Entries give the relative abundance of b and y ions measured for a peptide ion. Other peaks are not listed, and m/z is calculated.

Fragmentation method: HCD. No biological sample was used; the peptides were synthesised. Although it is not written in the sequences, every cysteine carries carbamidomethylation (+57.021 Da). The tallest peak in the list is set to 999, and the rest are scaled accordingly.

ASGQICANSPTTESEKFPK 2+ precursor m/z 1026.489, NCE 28
244.17	766	y2+
344.16	691	b4+
391.23	429	y3+
457.24	527	b5+
798.37	622	y14++
854.91	333	y15++
947.45	592	y17++
1163.59	831	y10+
1250.63	445	y11+
1364.67	486	y12+
1435.71	302	y13+
1595.74	999	y14+
1808.81	359	b17+

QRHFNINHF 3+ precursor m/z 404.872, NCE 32
166.09	999	y1+
211.62	80	b3++
285.17	323	b2+
303.15	321	y2+
342.17	439	b5++
398.71	168	b6++
417.19	170	y3+
422.23	616	b3+
455.74	114	b7++
530.27	72	y4+
569.29	87	b4+
644.32	230	y5+
683.34	195	b5+
796.42	72	b6+
910.46	206	b7+

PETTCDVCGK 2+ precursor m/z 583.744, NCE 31
147.11	41	y1+
204.13	173	y2+
227.10	722	b2+
328.15	201	b3+
364.16	373	y3+
369.65	12	y6++
420.17	23	y7++
429.20	37	b4+
463.23	204	y4+
470.70	18	y8++
578.26	132	y5+
704.26	122	b6+
738.29	247	y6+
803.32	36	b7+
839.34	329	y7+
940.39	999	y8+
963.35	16	b8+
1020.38	12	b9+
1069.43	373	y9+

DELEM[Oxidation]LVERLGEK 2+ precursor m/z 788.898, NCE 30
147.11	331	y1+
245.08	999	b2+
276.16	127	y2+
333.18	339	y3+
358.16	444	b3+
446.26	186	y4+
472.28	19	y8++
487.20	310	b4+
545.80	264	y9++
566.27	104	b9++
602.36	378	y5+
610.32	384	y10++
634.24	217	b5+
651.32	32	b11++
666.86	659	y11++
715.85	26	b12++
731.38	885	y12++
731.40	885	y6+
747.32	151	b6+
830.47	602	y7+
846.39	61	b7+
943.56	446	y8+
975.43	27	b8+
1090.59	297	y9+
1131.54	79	b9+
1219.64	184	y10+
1244.62	86	b10+
1301.64	47	b11+
1332.72	26	y11+
1430.68	34	b12+

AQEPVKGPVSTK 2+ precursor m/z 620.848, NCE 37
147.11	342	y1+
200.10	999	b2+
248.16	146	y2+
329.15	205	b3+
335.19	195	y3+
456.78	287	y9++
531.31	150	y5+
588.34	559	y6+
716.43	384	y7+
912.55	660	y9+
1041.59	118	y10+

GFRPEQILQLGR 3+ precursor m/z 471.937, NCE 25
173.12	4	y3++
175.12	29	y1+
205.10	20	b2+
232.14	134	y2+
237.15	29	y4++
293.69	101	y5++
294.15	23	b5++
345.22	339	y3+
350.23	17	y6++
358.18	291	b6++
361.20	63	b3+
414.26	2	y7++
414.72	245	b7++
458.25	4	b4+
471.26	109	b8++
473.28	999	y4+
527.31	11	y9++
535.29	28	b9++
586.37	669	y5+
587.29	123	b5+
591.84	9	b10++
605.36	47	y10++
678.89	1	y11++
699.45	144	y6+
715.35	564	b6+
827.51	7	y7+
828.44	437	b7+
941.52	52	b8+
1069.58	12	b9+

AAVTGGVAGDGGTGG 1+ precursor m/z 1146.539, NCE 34
133.06	28	y2+
143.08	92	b2+
234.11	199	y3+
242.15	240	b3+
291.13	69	y4+
343.20	262	b4+
348.15	74	y5+
400.22	59	b5+
457.24	999	b6+
463.18	38	y6+
520.20	284	y7+
556.31	484	b7+
591.24	471	y8+
627.35	137	b8+
684.37	41	b9+
690.31	46	y9+
747.33	45	y10+
799.39	47	b10+
804.35	55	y11+
856.42	27	b11+
905.40	30	y12+

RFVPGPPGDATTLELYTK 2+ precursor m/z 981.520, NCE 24
147.11	332	y1+
248.16	925	y2+
403.25	999	b3+
411.22	712	y3+
524.31	570	y4+
557.32	162	b5+
653.35	283	y5+
655.35	162	b13++
719.87	980	b14++
776.41	746	b15++
857.94	648	b16++
867.48	102	y7+
903.47	110	y17++
908.47	637	b17++
923.47	853	b9+
1039.57	534	y9+
1095.56	139	b11+
1196.61	164	b12+
1309.69	211	b13+
1438.73	691	b14+
1551.82	564	b15+
1559.80	257	y15+
1714.88	607	b16+
1815.93	174	b17+

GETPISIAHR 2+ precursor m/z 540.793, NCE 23
175.12	31	y1+
187.07	130	b2+
288.12	152	b3+
312.18	32	y2+
348.71	9	y6++
383.21	89	y3+
385.17	4	b4+
397.24	999	y7++
447.76	509	y8++
496.30	45	y4+
498.26	26	b5+
512.28	5	y9++
583.33	179	y5+
585.29	14	b6+
696.42	62	y6+
698.37	22	b7+
769.41	11	b8+
793.47	440	y7+
894.52	52	y8+
906.47	22	b9+

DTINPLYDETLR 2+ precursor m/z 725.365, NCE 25
175.12	20	y1+
217.08	132	b2+
288.20	15	y2+
330.17	123	b3+
389.25	20	y3+
444.21	211	b4+
455.24	7	y7++
503.76	236	y8++
518.29	30	y4+
541.26	21	b5+
560.79	245	y9++
617.33	52	y10++
633.32	158	y5+
654.35	32	b6+
796.38	193	y6+
817.41	26	b7+
909.47	74	y7+
1006.52	999	y8+
1061.48	8	b9+
1120.56	310	y9+
1233.65	26	y10+

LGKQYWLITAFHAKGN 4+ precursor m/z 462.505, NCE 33
133.06	129	y1+
171.11	53	b2+
190.08	76	y2+
195.11	21	y4++
263.64	257	y5++
295.67	21	b5++
299.21	86	b3+
318.18	329	y3+
337.17	272	y6++
372.69	263	y7++
388.71	180	b6++
389.21	584	y4+
423.22	999	y8++
427.27	174	b4+
445.25	49	b7++
479.76	583	y9++
526.27	559	y5+
536.30	248	y10++
572.32	47	b15+++
578.64	58	y15+++
590.33	248	b5+
629.34	52	y11++
673.34	343	y6+
710.87	50	y12++
744.38	373	y7+
776.41	297	b6+
845.43	623	y8+
889.49	87	b7+
958.51	125	y9+
1071.59	51	y10+